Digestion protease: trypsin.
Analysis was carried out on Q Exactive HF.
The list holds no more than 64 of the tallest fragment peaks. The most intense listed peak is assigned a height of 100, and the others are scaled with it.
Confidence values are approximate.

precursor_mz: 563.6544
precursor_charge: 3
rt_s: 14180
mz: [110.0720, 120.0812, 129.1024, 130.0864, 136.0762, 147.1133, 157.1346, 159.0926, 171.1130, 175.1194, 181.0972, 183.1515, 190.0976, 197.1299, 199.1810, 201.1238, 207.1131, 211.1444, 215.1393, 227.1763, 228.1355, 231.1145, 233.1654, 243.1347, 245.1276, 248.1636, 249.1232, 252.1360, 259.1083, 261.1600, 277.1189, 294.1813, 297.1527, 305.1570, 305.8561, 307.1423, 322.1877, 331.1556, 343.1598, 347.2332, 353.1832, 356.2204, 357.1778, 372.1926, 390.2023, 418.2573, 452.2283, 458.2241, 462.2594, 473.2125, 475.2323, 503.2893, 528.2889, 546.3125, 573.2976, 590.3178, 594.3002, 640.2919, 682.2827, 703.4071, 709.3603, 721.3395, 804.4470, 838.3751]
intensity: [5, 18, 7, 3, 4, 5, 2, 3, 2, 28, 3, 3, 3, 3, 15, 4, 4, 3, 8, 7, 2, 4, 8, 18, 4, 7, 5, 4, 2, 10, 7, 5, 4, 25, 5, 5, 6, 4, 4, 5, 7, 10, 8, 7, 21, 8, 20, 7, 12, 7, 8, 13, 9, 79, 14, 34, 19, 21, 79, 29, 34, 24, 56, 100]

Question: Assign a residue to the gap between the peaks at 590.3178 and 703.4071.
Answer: The difference is 113.0893, which corresponds to leucine or isoleucine (L/I), residue mass 113.0841.

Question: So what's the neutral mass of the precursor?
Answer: The expression (m/z − 1.00728) × 3 evaluates to 1687.941 Da.

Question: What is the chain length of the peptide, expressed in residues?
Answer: 15 residues long.

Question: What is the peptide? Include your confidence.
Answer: ILEFLPTATLQDVTK - secure

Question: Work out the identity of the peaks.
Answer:
120.08: imm. F
129.10: y1-H2O+
130.09: y1-NH3+
147.11: y1+
199.18: a2+
227.18: b2+
248.16: y2+
347.23: y3+
356.22: b3+
357.18: internal LQD
372.19: internal LEF-H2O
390.20: internal LEF
458.22: internal TLQD
462.26: y4+
503.29: b4+
528.29: y10-H2O++
573.30: y5-NH3+
590.32: y5+
703.41: y6+
804.45: y7+

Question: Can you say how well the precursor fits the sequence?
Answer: Calc. m/z 563.6538, error +1.0 ppm.

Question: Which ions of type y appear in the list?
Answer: y1, y2, y3, y4, y5, y6 and y7.